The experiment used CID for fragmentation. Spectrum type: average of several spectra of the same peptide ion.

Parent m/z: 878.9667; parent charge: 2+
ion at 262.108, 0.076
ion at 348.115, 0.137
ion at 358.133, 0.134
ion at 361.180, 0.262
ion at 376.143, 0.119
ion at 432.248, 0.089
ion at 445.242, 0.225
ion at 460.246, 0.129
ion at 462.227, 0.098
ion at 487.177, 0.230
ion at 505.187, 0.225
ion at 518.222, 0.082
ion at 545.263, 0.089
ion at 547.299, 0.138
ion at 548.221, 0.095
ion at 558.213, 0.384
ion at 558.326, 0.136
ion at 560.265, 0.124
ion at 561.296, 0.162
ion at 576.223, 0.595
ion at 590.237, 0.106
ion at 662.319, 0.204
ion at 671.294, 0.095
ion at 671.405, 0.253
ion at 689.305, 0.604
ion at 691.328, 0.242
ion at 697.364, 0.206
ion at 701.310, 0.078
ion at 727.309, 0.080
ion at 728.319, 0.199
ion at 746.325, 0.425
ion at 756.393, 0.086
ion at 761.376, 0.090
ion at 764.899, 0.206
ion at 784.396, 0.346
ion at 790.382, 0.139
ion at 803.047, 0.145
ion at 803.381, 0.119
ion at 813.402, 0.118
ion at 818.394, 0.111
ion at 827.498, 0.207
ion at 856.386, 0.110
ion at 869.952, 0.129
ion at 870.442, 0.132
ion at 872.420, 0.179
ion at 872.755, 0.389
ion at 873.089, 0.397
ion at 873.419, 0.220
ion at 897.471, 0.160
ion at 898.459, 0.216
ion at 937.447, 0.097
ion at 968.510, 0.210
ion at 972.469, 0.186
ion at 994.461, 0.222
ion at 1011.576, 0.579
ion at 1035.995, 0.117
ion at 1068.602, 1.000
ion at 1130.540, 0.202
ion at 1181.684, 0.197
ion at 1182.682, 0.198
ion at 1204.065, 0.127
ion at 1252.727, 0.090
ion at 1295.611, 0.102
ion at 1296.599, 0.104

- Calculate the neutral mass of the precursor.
  1755.919 Da. Working: subtract the proton mass 1.00728 from the m/z, then multiply by 2.

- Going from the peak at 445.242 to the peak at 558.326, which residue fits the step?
  The difference is 113.084, which corresponds to leucine or isoleucine (L/I), residue mass 113.084.

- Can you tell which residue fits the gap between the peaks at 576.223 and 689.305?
  Subtraction gives 113.082, which matches the residue mass of leucine or isoleucine (L/I) (113.084).

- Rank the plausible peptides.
  EVM(+15.99)EALGPSGVLINVGR
Posterior probability: 0.99

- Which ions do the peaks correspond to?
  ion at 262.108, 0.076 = ?
ion at 348.115, 0.137 = internal M(+15.99)EA
ion at 358.133, 0.134 = b3-H2O
ion at 361.180, 0.262 = ?
ion at 376.143, 0.119 = b3
ion at 432.248, 0.089 = ?
ion at 445.242, 0.225 = y4
ion at 460.246, 0.129 = ?
ion at 462.227, 0.098 = ?
ion at 487.177, 0.230 = b4-H2O
ion at 505.187, 0.225 = b4
ion at 518.222, 0.082 = ?
ion at 545.263, 0.089 = ?
ion at 547.299, 0.138 = ?
ion at 548.221, 0.095 = a5
ion at 558.213, 0.384 = b5-H2O
ion at 558.326, 0.136 = y5
ion at 560.265, 0.124 = ?
ion at 561.296, 0.162 = ?
ion at 576.223, 0.595 = b5
ion at 590.237, 0.106 = ?
ion at 662.319, 0.204 = ?
ion at 671.294, 0.095 = b6-H2O
ion at 671.405, 0.253 = y6
ion at 689.305, 0.604 = b6
ion at 691.328, 0.242 = ?
ion at 697.364, 0.206 = ?
ion at 701.310, 0.078 = ?
ion at 727.309, 0.080 = ?
ion at 728.319, 0.199 = b7-H2O
ion at 746.325, 0.425 = b7
ion at 756.393, 0.086 = y15-NH3^2
ion at 761.376, 0.090 = ?
ion at 764.899, 0.206 = y15^2
ion at 784.396, 0.346 = ?
ion at 790.382, 0.139 = ?
ion at 803.047, 0.145 = ?
ion at 803.381, 0.119 = ?
ion at 813.402, 0.118 = ?
ion at 818.394, 0.111 = ?
ion at 827.498, 0.207 = y8
ion at 856.386, 0.110 = ?
ion at 869.952, 0.129 = precursor-H2O^2
ion at 870.442, 0.132 = precursor-NH3^2
ion at 872.420, 0.179 = ?
ion at 872.755, 0.389 = ?
ion at 873.089, 0.397 = ?
ion at 873.419, 0.220 = ?
ion at 897.471, 0.160 = ?
ion at 898.459, 0.216 = ?
ion at 937.447, 0.097 = ?
ion at 968.510, 0.210 = ?
ion at 972.469, 0.186 = ?
ion at 994.461, 0.222 = ?
ion at 1011.576, 0.579 = y10
ion at 1035.995, 0.117 = ?
ion at 1068.602, 1.000 = y11
ion at 1130.540, 0.202 = ?
ion at 1181.684, 0.197 = y12
ion at 1182.682, 0.198 = y12 iso1
ion at 1204.065, 0.127 = ?
ion at 1252.727, 0.090 = y13
ion at 1295.611, 0.102 = ?
ion at 1296.599, 0.104 = ?

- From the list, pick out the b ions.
  b3, b4, b5, b6 and b7.

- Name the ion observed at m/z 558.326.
  At m/z 558.326 the ion is y5, which denotes the last 5 residues (INVGR), charge 1+.